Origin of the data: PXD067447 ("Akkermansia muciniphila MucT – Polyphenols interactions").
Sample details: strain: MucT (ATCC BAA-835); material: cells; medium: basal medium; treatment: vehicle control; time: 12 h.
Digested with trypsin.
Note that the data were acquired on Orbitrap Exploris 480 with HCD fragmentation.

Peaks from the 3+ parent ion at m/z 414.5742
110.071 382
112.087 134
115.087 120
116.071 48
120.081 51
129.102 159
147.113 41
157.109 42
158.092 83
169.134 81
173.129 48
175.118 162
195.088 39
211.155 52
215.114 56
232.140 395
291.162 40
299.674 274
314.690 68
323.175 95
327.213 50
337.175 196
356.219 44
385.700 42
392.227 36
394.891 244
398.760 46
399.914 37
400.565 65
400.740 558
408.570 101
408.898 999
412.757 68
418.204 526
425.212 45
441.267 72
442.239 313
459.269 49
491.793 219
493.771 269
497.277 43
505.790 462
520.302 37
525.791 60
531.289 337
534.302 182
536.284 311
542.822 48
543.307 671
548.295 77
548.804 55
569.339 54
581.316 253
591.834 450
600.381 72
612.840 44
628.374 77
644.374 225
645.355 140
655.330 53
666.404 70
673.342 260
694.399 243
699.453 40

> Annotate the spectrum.
- y1 +R, 175.118
- y2 +G, 232.140
- y4 +GE, 418.204
- y5 +I, 531.289
- y6 +L, 644.374
- y7 2+ +R, 400.740
- y9 2+ +AD, 493.771
- y10 2+ +V, 543.307
- b3 +RVA, 327.213
- b4 +D, 442.239
- b5 2+ +R, 299.674
- b6 2+ +L, 356.219
- b7 2+ +I, 412.757
- b8 2+ +G, 441.267
- b9 2+ +E, 505.790
- b10 2+ +G, 534.302
- y1-H2O, 157.109
- y1-NH3, 158.092
- y2-NH3, 215.114
- y7-NH3 2+, 392.227
- b2-NH3 2+, 120.081
- b4-NH3, 425.212
- b5-NH3, 581.316
- b5-NH3 2+, 291.162
- b6-NH3, 694.399
- b9-NH3 2+, 497.277
- b10-NH3 2+, 525.791
- parent-H2O 3+, 408.570
- parent-NH3 3+, 408.898
- immonium R-NH3, 112.087

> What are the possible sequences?
RVADRLIGEGR (0.99)

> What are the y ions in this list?
y1, y2, y4, y5, y6, y7, y9 and y10.

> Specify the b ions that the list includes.
b3, b4, b5, b6, b7, b8, b9 and b10.

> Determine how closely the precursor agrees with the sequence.
Error in ppm: +0.6 (calculated m/z 414.5739).